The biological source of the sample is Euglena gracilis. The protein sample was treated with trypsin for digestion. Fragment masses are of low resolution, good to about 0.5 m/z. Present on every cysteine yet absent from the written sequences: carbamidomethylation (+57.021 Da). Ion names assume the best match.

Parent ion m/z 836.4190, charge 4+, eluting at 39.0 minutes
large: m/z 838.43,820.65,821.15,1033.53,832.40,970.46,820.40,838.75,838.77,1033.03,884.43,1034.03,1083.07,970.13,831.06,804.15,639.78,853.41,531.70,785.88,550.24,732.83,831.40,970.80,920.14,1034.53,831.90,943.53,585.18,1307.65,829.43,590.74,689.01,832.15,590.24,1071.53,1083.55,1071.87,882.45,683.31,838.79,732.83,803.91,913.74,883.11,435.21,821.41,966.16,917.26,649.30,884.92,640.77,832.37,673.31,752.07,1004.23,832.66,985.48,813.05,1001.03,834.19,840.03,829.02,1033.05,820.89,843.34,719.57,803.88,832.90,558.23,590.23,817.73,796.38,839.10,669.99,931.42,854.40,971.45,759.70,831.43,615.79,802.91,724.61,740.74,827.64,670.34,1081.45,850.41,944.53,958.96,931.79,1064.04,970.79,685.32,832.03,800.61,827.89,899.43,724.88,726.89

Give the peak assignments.
435.21 (y_3); 550.24 (y_4); 649.30 (y_5); 796.38 (y_6); 884.43 (y_15 2+); 1033.53 (y_18 2+); 1083.07 (y_19 2+); 585.18 (b_6); 970.46 (b_28 3+); 853.41 (y_7 or b_17 2+); 832.15 (parent-H2O 4+)

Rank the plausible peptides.
MSGGDHLHSGTVVGKLEGEREVTLGFVDLM[Oxidation]R 99%